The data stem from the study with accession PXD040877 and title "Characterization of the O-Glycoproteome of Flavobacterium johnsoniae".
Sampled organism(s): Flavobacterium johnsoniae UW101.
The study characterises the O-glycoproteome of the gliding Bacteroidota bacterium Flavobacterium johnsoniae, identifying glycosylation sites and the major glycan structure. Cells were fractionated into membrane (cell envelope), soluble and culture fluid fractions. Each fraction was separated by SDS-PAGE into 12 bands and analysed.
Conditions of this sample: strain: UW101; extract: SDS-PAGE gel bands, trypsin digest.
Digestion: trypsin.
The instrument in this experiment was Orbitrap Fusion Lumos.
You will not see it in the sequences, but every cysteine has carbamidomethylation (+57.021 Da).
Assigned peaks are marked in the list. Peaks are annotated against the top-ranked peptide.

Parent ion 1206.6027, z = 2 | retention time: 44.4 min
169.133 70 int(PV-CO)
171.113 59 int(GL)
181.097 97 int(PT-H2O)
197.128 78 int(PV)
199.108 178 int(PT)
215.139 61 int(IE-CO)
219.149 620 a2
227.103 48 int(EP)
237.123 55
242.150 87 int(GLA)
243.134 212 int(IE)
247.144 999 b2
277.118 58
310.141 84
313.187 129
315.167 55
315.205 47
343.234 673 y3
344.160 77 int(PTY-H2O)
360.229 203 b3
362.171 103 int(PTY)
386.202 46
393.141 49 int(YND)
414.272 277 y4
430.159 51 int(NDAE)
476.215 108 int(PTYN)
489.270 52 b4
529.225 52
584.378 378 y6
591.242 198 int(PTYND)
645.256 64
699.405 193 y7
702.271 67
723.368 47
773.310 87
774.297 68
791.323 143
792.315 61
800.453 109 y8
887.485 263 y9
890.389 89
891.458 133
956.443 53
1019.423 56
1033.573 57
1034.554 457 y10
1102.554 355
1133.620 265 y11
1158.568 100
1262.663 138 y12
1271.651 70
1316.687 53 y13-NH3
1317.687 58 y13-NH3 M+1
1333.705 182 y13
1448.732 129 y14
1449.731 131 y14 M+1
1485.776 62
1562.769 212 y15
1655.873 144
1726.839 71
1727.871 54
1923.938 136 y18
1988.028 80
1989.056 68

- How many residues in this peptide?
  It has 22 residues.

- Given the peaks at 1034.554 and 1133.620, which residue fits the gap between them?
  Observed 99.066, residue mass 99.068, matched to valine (V).

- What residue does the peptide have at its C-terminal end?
  It is lysine (K).

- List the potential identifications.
  FVIEPTYNDAEVFSTN(+0.98)GLAPVK, 99%

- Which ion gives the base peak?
  The identity of the m/z 247.144 peak is b2: the first 2 residues (FV), charge 1+.

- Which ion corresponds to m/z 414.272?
  The ion at m/z 414.272 is y4, corresponding to the last 4 residues (APVK), charge 1+.

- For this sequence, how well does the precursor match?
  Calculation gives m/z 1206.6021, hence an error of +0.5 ppm.